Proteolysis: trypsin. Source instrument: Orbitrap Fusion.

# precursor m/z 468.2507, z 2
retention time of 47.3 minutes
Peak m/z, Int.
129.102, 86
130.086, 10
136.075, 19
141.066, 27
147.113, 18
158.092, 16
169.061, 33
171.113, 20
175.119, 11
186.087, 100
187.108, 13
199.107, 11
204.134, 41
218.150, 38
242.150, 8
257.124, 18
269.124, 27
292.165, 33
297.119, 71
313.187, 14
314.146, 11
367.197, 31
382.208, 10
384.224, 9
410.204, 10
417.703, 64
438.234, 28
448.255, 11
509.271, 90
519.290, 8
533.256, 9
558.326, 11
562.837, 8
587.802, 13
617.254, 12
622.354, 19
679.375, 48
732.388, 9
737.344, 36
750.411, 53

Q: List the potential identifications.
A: ANAGIAAYKG
Confidence in the match: 99%

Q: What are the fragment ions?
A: 136.075 [immonium Y], 158.092 [a(2)], 169.061 [b(2)-NH3], 171.113 [GI internal], 186.087 [b(2)], 187.108 [y(2)-NH3], 204.134 [y(2)], 242.150 [AGI internal], 257.124 [b(3)], 292.165 [YK internal], 297.119 [b(4)-NH3], 313.187 [AGIA internal], 314.146 [b(4)], 367.197 [y(3)], 410.204 [b(5)-NH3], 438.234 [y(4)], 509.271 [y(5)], 622.354 [y(6)], 679.375 [y(7)], 750.411 [y(8)]

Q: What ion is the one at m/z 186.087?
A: m/z 186.087 represents b(2), namely the first 2 residues (AN), charge 1+.

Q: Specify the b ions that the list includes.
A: b2, b3 and b4.